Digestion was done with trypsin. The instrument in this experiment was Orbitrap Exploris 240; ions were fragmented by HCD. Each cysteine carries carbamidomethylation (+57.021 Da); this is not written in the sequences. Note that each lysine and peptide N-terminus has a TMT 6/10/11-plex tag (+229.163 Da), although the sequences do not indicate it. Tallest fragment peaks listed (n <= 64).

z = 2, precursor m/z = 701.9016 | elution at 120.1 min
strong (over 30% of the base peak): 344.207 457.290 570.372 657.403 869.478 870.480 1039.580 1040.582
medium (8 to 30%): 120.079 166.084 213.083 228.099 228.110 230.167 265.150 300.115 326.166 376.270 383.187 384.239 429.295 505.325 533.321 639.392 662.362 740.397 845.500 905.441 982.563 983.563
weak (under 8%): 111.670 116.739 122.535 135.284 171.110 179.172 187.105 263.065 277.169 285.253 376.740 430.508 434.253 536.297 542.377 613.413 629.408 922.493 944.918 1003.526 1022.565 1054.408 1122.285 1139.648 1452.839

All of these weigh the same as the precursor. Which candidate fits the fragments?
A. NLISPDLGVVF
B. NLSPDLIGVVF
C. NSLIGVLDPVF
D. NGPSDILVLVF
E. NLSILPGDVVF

Best fit: A

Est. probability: 99%
Fragment annotation: 120.079 imm. F, 166.084 y1, 171.110 int. LG, 213.083 int. PD, 230.167 whole tag, 265.150 y2, 300.115 int. SPD, 326.166 int. PDL, 344.207 b1, 383.187 int. PDLG, 429.295 a2, 457.290 b2, 542.377 a3, 570.372 b3, 629.408 a4, 639.392 b4-H2O, 657.403 b4, 869.478 b6, 982.563 b7, 1039.580 b8